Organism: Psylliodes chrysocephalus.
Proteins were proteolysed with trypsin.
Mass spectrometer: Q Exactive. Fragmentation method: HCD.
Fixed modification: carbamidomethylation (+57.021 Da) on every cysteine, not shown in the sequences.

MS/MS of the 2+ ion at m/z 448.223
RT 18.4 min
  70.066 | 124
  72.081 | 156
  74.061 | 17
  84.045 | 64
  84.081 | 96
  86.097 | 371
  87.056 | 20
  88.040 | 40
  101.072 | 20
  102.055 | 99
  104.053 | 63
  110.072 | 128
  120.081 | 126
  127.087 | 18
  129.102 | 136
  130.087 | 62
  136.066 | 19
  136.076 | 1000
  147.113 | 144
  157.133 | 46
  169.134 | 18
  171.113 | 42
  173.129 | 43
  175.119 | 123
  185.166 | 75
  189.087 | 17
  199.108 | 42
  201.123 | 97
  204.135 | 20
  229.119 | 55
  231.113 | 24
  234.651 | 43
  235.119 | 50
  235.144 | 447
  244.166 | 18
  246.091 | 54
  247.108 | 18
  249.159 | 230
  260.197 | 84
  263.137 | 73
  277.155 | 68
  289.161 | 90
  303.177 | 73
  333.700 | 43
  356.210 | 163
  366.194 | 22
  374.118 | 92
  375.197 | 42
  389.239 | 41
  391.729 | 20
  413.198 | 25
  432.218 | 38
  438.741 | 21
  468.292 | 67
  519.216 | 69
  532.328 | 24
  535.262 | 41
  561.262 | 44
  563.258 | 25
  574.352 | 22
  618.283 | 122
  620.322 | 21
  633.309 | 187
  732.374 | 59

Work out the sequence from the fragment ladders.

Precursor (2+) at m/z 448.223: neutral mass 894.431 Da.

The y series goes from the C-terminus, and its starting value is water plus a proton (19.018):
y1 147.113: +128.095 = K
y2 260.197: +113.084 = L/I
y3 389.239: +129.042 = E
y5 633.309: +244.070 = possibly D + E, or M(+15.99) + P
y6 732.374: +99.065 = V
From the last y ion to the intact peptide (MH+): 163.06 = Y

From these steps alone: YV(244.070 Da)ELK. Leu and Ile weigh the same, so both are written L.

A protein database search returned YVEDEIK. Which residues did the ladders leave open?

The gap of 244.070 is ED, calculated 244.070.
Its calculated mass is 894.433 Da, and the precursor gives 894.431.

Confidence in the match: 0.98
Annotated peaks:
147.113  y1
260.197  y2
389.239  y3
633.309  y5
732.374  y6
263.137  b2
129.102  y1-H2O
130.087  y1-NH3
235.144  a2
201.123  VE-CO internal
229.119  VE internal
374.118  EDE internal
72.081  imm(V)
84.045  imm(E-H2O)
84.081  imm(K-NH3)
86.097  imm(L/I)
88.040  imm(D)
102.055  imm(E)
136.076  imm(Y)